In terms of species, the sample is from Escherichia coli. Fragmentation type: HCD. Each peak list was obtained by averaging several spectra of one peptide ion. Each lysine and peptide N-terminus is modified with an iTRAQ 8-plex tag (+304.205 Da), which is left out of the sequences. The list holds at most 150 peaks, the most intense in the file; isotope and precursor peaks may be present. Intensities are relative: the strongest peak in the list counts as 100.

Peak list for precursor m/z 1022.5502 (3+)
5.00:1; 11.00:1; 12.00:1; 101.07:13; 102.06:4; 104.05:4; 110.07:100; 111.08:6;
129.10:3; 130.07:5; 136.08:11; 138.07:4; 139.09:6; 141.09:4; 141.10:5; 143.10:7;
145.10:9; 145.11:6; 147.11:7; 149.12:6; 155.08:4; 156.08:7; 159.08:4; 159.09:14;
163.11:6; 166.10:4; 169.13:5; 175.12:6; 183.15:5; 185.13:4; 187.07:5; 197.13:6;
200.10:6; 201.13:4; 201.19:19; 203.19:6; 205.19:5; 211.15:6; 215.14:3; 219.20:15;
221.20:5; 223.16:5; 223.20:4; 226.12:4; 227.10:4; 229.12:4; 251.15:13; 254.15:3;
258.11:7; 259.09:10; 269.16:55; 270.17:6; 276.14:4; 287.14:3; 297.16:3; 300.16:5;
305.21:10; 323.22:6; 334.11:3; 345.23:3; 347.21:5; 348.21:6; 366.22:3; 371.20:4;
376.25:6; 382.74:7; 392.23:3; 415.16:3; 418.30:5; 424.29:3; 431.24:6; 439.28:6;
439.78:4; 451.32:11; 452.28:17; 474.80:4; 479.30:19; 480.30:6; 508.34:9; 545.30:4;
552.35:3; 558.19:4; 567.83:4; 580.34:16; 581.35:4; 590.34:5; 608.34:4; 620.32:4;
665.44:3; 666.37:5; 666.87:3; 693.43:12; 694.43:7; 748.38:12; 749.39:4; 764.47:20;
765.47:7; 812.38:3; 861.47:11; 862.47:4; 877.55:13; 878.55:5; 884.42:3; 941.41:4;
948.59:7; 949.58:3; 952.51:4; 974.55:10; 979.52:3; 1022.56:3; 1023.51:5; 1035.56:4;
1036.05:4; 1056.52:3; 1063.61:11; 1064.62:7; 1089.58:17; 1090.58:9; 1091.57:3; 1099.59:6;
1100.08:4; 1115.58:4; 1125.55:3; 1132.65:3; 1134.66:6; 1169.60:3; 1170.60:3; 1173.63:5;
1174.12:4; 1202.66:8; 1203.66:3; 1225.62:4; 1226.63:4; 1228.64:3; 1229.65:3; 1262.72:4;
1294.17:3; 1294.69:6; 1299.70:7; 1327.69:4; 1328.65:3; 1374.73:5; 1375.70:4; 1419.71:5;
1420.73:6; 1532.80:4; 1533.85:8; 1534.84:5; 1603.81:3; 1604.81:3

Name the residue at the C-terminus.
Leucine or isoleucine, symbol L/I.

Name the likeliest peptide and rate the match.
FQLALADAQSLALGHDNQFIEPLHL
Conf.: confident

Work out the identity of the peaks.
- y2+ +HL, 269.16
- y4+ +PL, 479.30
- y5+ +E, 608.34
- y10+, 1225.62
- y12+ +GH, 1419.71
- y13+ +L, 1532.80
- b1+ +F, 452.28
- b2+ +Q, 580.34
- b3+ +L, 693.43
- b4+ +A, 764.47
- b5+ +L, 877.55
- b6+ +A, 948.59
- b7+ +D, 1063.61
- b8+ +A, 1134.66
- b9+ +Q, 1262.72
- b12+ +SLA, 1533.85
- b17++, 1035.56
- b18++ +Q, 1099.59
- y2-H2O+, 251.15
- y5-H2O+, 590.34
- y8-NH3+, 979.52
- a1+, 424.29
- a2+, 552.35
- a3+, 665.44
- precursor+++, 1022.56
- int(ADA), 258.11
- int(AQS), 287.14
- int(LAD), 300.16
- int(PLH), 348.21
- int(ALAD), 371.20
- immonium Q, 101.07
- immonium E, 102.06
- immonium H, 110.07
- whole tag, 305.21
- immonium H iso1, 111.08
- y2+ iso1, 270.17
- y4+ iso1, 480.30
- b2+ iso1, 581.35
- b3+ iso1, 694.43
- b4+ iso1, 765.47
- b5+ iso1, 878.55
- b6+ iso1, 949.58
- b17++ iso1, 1036.05
- b7+ iso1, 1064.62
- b18++ iso1, 1100.08
- y10+ iso1, 1226.63
- y12+ iso1, 1420.73
- b12+ iso1, 1534.84

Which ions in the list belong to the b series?
b1, b2, b3, b4, b5, b6, b7, b8, b9, b12, b17 and b18.